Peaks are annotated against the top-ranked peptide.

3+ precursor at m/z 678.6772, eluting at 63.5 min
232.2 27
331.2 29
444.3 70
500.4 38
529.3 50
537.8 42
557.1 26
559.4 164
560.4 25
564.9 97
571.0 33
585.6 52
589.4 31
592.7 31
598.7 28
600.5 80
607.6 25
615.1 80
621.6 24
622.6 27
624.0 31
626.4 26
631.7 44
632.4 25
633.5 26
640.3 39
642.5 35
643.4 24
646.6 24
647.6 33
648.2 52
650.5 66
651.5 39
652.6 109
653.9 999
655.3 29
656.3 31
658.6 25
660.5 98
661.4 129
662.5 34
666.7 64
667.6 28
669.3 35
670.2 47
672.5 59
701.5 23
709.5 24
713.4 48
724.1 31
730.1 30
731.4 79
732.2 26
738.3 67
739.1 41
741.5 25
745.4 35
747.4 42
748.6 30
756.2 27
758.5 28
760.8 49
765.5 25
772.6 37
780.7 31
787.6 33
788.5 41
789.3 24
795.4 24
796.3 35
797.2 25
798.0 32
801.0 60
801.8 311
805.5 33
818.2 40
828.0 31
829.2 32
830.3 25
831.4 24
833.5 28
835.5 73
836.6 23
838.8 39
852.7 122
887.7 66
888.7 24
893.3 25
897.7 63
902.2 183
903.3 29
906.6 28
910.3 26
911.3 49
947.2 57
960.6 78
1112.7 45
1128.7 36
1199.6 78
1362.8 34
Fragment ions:
m/z 444.3: y4
m/z 559.4: y5
m/z 672.5: y6
m/z 835.5: y7
m/z 906.6: y8
m/z 652.6: y13^2
m/z 589.4: b6
m/z 660.5: b7
m/z 731.4: b8
m/z 788.5: b9
m/z 1128.7: b13
m/z 564.9: b13^2
m/z 1199.6: b14
m/z 852.7: b18^2
m/z 902.2: b19^2
m/z 653.9: b20^3
m/z 560.4: y5 isotope
m/z 732.2: b8 isotope
m/z 836.6: y7 isotope
Likeliest peptide: TGTVTEAAGGDPAAYLDLVRG
Reliability: 99%
Chemical formula: C87H140N24O32 | Monoisotopic mass: 2033.0065 Da | Share of listed intensity explained: 41% | Bond coverage: 12 of 20 | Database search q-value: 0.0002 | Neutral mass: 2033.010 Da

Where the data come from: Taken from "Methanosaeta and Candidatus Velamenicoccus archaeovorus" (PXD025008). Conditions of this sample: run type: fraction series; organism: Methanosaeta and Candidatus Velamenicoccus archaeovorus (enrichment culture); material: cells; medium: methanogenic medium with limonene as carbon source; extract: 10 000 S pellet (10kS cells); fraction: gel slice 02. The proteins underwent trypsin digestion. Acquisition: CID on LTQ Orbitrap Velos. The fragment scans are low resolution (about ±0.5 m/z).